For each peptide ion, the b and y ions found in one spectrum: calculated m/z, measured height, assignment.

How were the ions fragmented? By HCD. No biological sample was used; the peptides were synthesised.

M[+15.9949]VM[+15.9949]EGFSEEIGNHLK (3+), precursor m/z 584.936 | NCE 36
147.113/150 (y1); 247.111/190 (b2); 260.197/150 (y2);
284.664/50 (y5²⁺); 341.206/100 (y6²⁺); 394.146/200 (b3);
397.256/260 (y3); 405.727/10 (y7²⁺); 470.248/10 (y8²⁺);
511.299/100 (y4); 513.764/40 (y9²⁺); 523.189/110 (b4);
568.320/999 (y5); 580.211/210 (b5); 615.809/20 (y11²⁺);
681.404/500 (y6); 727.279/90 (b6); 810.447/280 (y7);
814.311/30 (b7); 939.489/120 (y8); 943.354/20 (b8);
1026.521/140 (y9); 1173.590/20 (y10); 1230.611/50 (y11);
1359.654/10 (y12)

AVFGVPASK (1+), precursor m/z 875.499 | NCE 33
147.113/10 (y1); 171.113/50 (b2); 234.145/180 (y2);
305.182/70 (y3); 318.181/30 (b3); 375.203/370 (b4);
402.235/999 (y4); 474.271/20 (b5); 501.303/40 (y5);
558.325/40 (y6); 705.393/40 (y7)

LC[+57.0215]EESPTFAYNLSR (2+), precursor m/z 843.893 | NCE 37
175.119/130 (y1); 262.151/80 (y2); 274.122/330 (b2);
375.235/60 (y3); 403.165/90 (b3); 489.278/110 (y4);
532.207/20 (b4); 534.777/10 (y9²⁺); 652.341/150 (y5);
723.378/220 (y6); 870.447/170 (y7); 971.495/130 (y8);
1068.547/999 (y9); 1155.579/470 (y10); 1284.622/240 (y11);
1413.664/310 (y12); 1573.695/20 (y13)

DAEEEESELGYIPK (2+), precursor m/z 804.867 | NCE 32
147.113/110 (y1); 187.071/370 (b2); 244.166/999 (y2);
316.114/250 (b3); 357.250/210 (y3); 445.157/110 (b4);
520.313/40 (y4); 574.199/50 (b5); 577.334/190 (y5);
690.419/120 (y6); 703.242/40 (b6); 819.461/70 (y7);
906.493/200 (y8); 919.316/30 (b8); 1032.400/20 (b9);
1035.536/180 (y9); 1089.422/30 (b10); 1164.578/160 (y10);
1293.621/110 (y11); 1422.663/20 (y12)

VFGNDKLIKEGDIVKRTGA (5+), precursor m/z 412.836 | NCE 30
247.144/30 (b2); 248.124/10 (y3); 266.664/30 (y5²⁺);
316.198/110 (y6²⁺); 339.203/20 (b9³⁺); 372.740/260 (y7²⁺);
391.891/40 (y11³⁺); 404.225/170 (y4); 429.586/20 (y12³⁺);
430.253/40 (y8²⁺); 458.764/220 (y9²⁺); 467.280/30 (y13³⁺);
509.979/150 (y14³⁺); 523.285/330 (y10²⁺); 532.320/659 (y5);
548.321/230 (y15³⁺); 586.335/180 (y16³⁺); 587.333/619 (y11²⁺);
605.343/999 (y17³⁺); 631.389/400 (y6); 643.875/300 (y12²⁺);
700.417/270 (y13²⁺); 744.473/110 (y7); 764.464/70 (y14²⁺);
821.978/60 (y15²⁺); 859.500/40 (y8); 916.521/110 (y9);
1045.564/100 (y10); 1173.659/20 (y11)

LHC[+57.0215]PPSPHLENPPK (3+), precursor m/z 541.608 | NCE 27
244.166/40 (y2); 251.150/729 (b2); 341.218/140 (y3);
411.181/360 (b3); 417.727/30 (y7²⁺); 455.261/50 (y4);
463.719/60 (b8²⁺); 466.253/140 (y8²⁺); 509.769/20 (y9²⁺);
520.261/20 (b9²⁺); 558.296/150 (y10²⁺); 584.304/40 (y5);
584.782/20 (b10²⁺); 606.822/939 (y11²⁺); 641.803/140 (b11²⁺);
686.838/999 (y12²⁺); 690.330/20 (b12²⁺); 692.318/40 (b6);
697.388/90 (y6); 755.367/30 (y13²⁺); 789.371/20 (b7);
834.447/40 (y7); 931.500/60 (y8); 1018.532/20 (y9);
1115.584/80 (y10); 1212.637/10 (y11)

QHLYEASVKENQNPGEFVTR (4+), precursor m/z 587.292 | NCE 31
175.119/120 (y1); 261.655/40 (y4²⁺); 266.125/120 (b2);
276.167/130 (y2); 336.161/20 (b5²⁺); 371.680/10 (b6²⁺);
375.235/220 (y3); 379.209/160 (b3); 403.214/729 (y7²⁺);
460.235/10 (y8²⁺); 522.303/559 (y4); 542.272/50 (b4);
593.299/10 (b10²⁺); 650.320/240 (b11²⁺); 651.346/410 (y5);
671.315/110 (b5); 708.367/669 (y6); 714.349/130 (b12²⁺);
742.352/110 (b6); 771.371/80 (b13²⁺); 805.420/999 (y7);
829.384/60 (b7); 919.463/40 (y8); 928.452/60 (b8)

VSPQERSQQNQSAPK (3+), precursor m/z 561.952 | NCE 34
147.113/58 (y1); 187.108/221 (b2); 244.166/569 (y2);
315.203/58 (y3); 402.235/58 (y4); 494.246/337 (y9²⁺);
530.293/23 (y5); 572.297/46 (y10²⁺); 636.818/267 (y11²⁺);
644.336/46 (y6); 700.847/441 (y12²⁺); 749.374/999 (y13²⁺);
772.395/23 (y7); 784.395/23 (b7); 792.890/209 (y14²⁺)

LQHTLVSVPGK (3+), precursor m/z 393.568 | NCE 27
147.113/70 (y1); 151.097/50 (y3²⁺); 204.134/130 (y2);
240.632/10 (b4²⁺); 297.174/20 (b5²⁺); 301.187/999 (y3);
379.209/50 (b3); 390.224/10 (b7²⁺); 400.255/50 (y4);
469.277/20 (y9²⁺); 480.257/100 (b4); 487.287/160 (y5);
488.285/30 (b9²⁺); 586.356/60 (y6); 593.341/110 (b5);
692.409/20 (b6); 779.441/40 (b7); 800.488/10 (y8)

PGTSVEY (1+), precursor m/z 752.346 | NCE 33
155.081/444 (b2); 182.081/28 (y1); 256.129/971 (b3);
311.124/111 (y2); 343.161/999 (b4); 410.192/42 (y3);
442.230/430 (b5); 497.224/28 (y4); 571.272/486 (b6);
598.272/14 (y5)

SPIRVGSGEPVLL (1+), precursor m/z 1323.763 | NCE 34
185.092/60 (b2); 245.186/30 (y2); 298.176/70 (b3);
441.307/180 (y4); 454.277/200 (b4); 553.346/60 (b5);
697.399/50 (b7); 754.421/90 (b8); 883.463/999 (b9);
1026.594/50 (y10); 1079.584/50 (b11); 1139.678/70 (y11);
1192.668/190 (b12); 1236.731/70 (y12)